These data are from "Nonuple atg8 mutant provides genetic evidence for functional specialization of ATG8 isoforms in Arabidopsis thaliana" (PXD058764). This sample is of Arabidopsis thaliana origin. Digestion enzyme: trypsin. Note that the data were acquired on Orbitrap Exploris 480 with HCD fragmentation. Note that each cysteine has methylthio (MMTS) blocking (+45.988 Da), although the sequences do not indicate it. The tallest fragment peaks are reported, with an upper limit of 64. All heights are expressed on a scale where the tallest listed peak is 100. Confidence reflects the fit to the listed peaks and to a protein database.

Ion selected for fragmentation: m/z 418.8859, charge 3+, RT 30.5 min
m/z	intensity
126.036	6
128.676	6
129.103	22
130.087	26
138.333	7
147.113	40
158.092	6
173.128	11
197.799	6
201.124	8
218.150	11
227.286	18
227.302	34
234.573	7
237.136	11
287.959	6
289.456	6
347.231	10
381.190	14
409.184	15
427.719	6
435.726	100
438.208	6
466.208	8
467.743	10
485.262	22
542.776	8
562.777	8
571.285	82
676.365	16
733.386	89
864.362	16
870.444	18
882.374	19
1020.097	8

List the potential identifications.
IGDVHGGSANSLK
Probability correct: 0.99

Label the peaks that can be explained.
y9++: 435.726
y8: 733.386
y12++: 571.285
y1: 147.113
y1-NH3: 130.087
y1-H2O: 129.103
y10++: 485.262
y9: 870.444
y7: 676.365
GDVH internal: 409.184
y12+++: 381.190
VH internal: 237.136
SL-CO internal: 173.128
y3: 347.231
SL internal: 201.124
y11++: 542.776
y12-NH3++: 562.777